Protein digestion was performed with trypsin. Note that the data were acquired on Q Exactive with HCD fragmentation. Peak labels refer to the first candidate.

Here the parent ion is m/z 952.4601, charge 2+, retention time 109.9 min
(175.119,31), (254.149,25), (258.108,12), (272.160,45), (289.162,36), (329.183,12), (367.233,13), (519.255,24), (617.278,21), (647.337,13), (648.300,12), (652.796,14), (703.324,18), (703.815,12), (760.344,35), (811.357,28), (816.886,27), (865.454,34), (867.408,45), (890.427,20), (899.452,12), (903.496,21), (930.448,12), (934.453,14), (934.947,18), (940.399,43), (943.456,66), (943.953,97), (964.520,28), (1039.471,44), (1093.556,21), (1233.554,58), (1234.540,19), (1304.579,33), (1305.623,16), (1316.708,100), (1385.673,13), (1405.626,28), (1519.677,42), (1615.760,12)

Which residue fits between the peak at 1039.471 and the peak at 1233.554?
Subtraction gives 194.083, which matches the residue mass of histidine (H) with carbamidomethylation (194.080).

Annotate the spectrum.
175.119 = y1 +R, 289.162 = y2 +N, 519.255 = y4 +TE, 648.300 = y5 +E, 811.357 = y6 +Y, 940.399 = y7 +E, 1039.471 = y8 +V, 1233.554 = y9 +H[+57.0215], 617.278 = y9²⁺, 1304.579 = y10 +A, 652.796 = y10²⁺, 1405.626 = y11 +T, 703.324 = y11²⁺, 1519.677 = y12 +N, 760.344 = y12²⁺, 816.886 = y13²⁺ +I, 867.408 = y14²⁺ +T, 272.160 = b3 +GIT, 865.454 = b8, 964.520 = b9 +V, 1093.556 = b10 +E, 1385.673 = b12 +YE, 1615.760 = b14 +TE, 254.149 = b3-H2O, 367.233 = b4-H2O, 943.456 = precursor-H2O²⁺, 943.953 = precursor-NH3²⁺, 329.183 = int TIN

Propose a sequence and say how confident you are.
GITINTAH[+57.0215]VEYETENR
Estimated probability: 90%
Competing matches: none close